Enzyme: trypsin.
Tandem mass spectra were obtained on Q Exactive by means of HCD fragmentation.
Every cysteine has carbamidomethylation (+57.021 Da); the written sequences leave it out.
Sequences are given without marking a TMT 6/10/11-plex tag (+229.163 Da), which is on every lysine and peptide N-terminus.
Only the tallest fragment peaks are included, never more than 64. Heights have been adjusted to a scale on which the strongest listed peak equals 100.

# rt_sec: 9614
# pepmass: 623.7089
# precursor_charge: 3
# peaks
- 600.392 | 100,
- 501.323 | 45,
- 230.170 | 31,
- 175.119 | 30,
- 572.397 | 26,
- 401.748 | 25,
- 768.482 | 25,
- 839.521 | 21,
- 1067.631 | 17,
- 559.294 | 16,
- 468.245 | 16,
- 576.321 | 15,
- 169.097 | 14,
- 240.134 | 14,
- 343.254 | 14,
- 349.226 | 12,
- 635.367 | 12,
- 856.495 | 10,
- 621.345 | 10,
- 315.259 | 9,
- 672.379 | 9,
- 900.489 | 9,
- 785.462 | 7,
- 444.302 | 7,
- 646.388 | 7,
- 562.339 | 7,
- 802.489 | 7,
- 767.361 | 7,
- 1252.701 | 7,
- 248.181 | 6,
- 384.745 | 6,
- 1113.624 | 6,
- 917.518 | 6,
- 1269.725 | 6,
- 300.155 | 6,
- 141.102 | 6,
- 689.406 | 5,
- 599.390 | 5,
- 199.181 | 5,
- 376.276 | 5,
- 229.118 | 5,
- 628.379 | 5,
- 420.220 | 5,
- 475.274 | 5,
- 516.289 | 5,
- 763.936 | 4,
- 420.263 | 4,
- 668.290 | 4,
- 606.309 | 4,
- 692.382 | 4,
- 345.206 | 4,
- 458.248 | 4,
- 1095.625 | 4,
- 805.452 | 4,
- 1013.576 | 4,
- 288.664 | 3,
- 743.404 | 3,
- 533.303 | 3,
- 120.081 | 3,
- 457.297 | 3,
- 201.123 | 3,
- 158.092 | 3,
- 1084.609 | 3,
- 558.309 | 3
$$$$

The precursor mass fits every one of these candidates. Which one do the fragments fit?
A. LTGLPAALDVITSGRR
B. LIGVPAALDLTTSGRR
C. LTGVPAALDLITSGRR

C

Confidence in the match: high
Fragment matches: 141.10 (PA-CO internal) | 158.09 (y1-NH3) | 169.10 (PA internal) | 175.12 (y1) | 201.12 (LD-CO internal) | 229.12 (LD internal) | 230.17 (whole tag) | 240.13 (PAA internal) | 288.66 (y5 2+) | 300.16 (ALD internal) | 315.26 (a1) | 343.25 (b1) | 345.21 (y6 2+) | 401.75 (y7 2+) | 444.30 (b2) | 458.25 (y4-NH3) | 468.25 (PAALD internal) | 475.27 (y4) | 501.32 (b3) | 558.31 (y5-H2O) | 559.29 (y5-NH3) | 572.40 (a4) | 576.32 (y5) | 600.39 (b4) | 635.37 (y12 2+) | 672.38 (y6-NH3) | 689.41 (y6) | 763.94 (y15 2+) | 768.48 (b6) | 785.46 (y7-NH3) | 802.49 (y7) | 839.52 (b7) | 900.49 (y8-NH3) | 917.52 (y8) | 1013.58 (y9-NH3) | 1067.63 (b9) | 1084.61 (y10-NH3) | 1252.70 (y12-NH3) | 1269.73 (y12)